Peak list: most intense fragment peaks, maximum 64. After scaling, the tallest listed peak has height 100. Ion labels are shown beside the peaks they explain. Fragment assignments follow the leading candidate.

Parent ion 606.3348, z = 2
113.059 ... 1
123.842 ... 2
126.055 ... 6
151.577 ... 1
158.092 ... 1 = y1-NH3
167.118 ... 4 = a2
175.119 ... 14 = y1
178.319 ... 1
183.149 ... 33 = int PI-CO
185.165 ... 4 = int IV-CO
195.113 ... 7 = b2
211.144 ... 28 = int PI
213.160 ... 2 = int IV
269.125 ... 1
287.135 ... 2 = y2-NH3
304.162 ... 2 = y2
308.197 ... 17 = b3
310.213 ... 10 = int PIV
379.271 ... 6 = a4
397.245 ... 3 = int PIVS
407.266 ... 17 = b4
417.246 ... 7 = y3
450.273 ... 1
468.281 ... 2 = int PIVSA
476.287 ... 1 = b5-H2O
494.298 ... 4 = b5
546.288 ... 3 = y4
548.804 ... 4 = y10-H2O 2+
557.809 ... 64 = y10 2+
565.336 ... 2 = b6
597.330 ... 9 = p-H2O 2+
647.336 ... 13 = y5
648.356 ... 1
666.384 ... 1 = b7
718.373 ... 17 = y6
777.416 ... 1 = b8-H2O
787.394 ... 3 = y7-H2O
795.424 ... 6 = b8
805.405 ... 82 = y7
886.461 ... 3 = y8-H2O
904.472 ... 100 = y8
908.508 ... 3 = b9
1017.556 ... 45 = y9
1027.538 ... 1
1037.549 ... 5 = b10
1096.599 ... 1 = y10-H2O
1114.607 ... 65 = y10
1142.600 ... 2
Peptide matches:
* PPIVSATEIER: 0.99
Modifications: none
Elemental formula: C53H90N14O18
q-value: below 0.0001
Order not shown by the fragments: none

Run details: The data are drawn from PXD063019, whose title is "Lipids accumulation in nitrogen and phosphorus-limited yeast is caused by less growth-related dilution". Species in the dataset: Yarrowia lipolytica and Rhodotorula toruloides. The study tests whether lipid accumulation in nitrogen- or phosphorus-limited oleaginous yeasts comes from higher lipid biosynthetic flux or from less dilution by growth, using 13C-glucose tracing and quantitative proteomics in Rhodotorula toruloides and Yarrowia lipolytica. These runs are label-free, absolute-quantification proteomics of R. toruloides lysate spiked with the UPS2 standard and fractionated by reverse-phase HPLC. The sample: strain: IFO0880; material: cells; method: label-free data-dependent acquisition, Orbitrap Fusion Lumos. Proteins were cut into peptides with trypsin. Precursor fragmentation: HCD.